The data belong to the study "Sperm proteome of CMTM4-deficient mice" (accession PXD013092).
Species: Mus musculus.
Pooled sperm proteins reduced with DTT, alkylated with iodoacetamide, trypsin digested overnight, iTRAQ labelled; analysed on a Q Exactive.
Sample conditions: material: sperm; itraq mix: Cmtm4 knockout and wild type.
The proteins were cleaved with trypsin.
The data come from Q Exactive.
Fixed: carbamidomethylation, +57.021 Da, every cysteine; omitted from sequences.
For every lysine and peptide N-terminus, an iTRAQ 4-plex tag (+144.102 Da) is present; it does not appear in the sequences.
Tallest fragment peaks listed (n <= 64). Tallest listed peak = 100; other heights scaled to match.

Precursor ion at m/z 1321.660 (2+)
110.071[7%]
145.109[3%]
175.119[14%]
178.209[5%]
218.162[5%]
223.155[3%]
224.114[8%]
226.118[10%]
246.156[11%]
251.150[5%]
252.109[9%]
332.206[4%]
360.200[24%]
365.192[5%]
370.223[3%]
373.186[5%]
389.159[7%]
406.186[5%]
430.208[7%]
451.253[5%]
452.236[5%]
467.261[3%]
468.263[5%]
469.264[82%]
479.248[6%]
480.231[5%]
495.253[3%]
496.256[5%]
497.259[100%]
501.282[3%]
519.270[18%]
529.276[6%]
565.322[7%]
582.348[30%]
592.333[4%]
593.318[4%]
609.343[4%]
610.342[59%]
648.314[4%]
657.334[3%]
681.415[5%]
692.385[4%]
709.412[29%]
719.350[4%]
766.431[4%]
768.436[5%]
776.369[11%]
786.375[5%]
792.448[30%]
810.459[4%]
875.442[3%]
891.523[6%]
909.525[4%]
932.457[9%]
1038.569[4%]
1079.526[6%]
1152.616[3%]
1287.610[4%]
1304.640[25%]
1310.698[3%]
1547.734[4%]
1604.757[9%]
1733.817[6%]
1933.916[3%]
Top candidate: TNHLVTVEGGWPQFGVGAEICAR, probability 0.99
Modified residues: only the fixed ones
Formula: C114[13C]3H180N33[15N]O34S
Monoisotopic mass: 2641.3193 Da
Matched intensity: 90%
Bonds covered: 20 of 22
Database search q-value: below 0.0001
Organism: Mus musculus
Residues whose order the peaks leave open: P12-Q13, C21-A22
Fragment ions: 110.071 immonium H, 145.109 whole tag, 175.119 y1, 218.162 a1, 223.155 int HL-CO, 224.114 int NH-CO, 226.118 int PQ, 246.156 b1, 251.150 int HL, 252.109 int NH, 332.206 a2, 360.200 b2, 365.192 int NHL, 373.186 int PQF, 389.159 y3-NH3, 406.186 y3, 430.208 int PQFG, 469.264 a3, 479.248 b3-H2O, 480.231 b3-NH3, 497.259 b3, 519.270 y4, 529.276 int PQFGV, 582.348 a4, 592.333 b4-H2O, 593.318 b4-NH3, 610.342 b4, 648.314 y5, 681.415 a5, 692.385 b5-NH3, 709.412 b5, 719.350 y6, 776.369 y7, 792.448 b6-H2O, 810.459 b6, 875.442 y8, 891.523 b7-H2O, 909.525 b7, 932.457 y9, 1038.569 b8, 1079.526 y10, 1152.616 b10, 1287.610 y12-NH3, 1304.640 y12, 1547.734 y14, 1604.757 y15, 1733.817 y16, 1933.916 y18